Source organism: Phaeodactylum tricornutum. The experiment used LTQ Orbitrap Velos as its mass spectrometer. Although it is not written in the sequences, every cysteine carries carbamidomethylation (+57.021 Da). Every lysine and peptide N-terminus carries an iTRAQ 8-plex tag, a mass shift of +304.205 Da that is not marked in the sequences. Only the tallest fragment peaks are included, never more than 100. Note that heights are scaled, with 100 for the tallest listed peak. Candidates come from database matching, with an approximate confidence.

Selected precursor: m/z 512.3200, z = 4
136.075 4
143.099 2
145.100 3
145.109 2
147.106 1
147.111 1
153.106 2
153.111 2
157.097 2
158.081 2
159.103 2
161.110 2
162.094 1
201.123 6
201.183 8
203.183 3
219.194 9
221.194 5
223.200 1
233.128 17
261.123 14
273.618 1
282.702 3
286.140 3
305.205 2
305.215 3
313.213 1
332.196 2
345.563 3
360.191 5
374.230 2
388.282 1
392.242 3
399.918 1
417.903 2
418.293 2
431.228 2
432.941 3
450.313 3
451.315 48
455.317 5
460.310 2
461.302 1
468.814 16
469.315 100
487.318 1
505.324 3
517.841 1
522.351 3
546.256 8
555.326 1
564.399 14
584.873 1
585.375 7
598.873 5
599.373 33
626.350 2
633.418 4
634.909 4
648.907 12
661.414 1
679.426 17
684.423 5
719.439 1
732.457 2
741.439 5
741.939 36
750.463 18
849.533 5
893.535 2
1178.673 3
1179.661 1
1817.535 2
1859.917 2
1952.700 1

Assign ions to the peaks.
ion	m/z
immonium Y	136.075
int. PY-CO	233.128
int. PY	261.123
y2++	282.702
int. VAD	286.140
tag ion	305.215
int. PYV	360.191
b1	392.242
int. PYVA	431.228
y1	451.315
b3-H2O++	460.310
b3++	469.315
b2-H2O	487.318
b2	505.324
b4++	517.841
int. PYVAD	546.256
y7++	555.326
y2	564.399
b5++	599.373
b6++	648.907
y3-H2O	661.414
y3	679.426
b7++	684.423
y4-H2O	732.457
b8++	741.939
y4	750.463
y5	849.533

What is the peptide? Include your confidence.
#1 SLKPYVADIK [0.99]

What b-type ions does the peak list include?
b1, b2, b3, b4, b5, b6, b7 and b8.

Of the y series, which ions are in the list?
y1, y2, y3, y4, y5 and y7.

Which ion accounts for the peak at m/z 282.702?
m/z 282.702 = y2++; the last 2 residues (IK), charge 2+.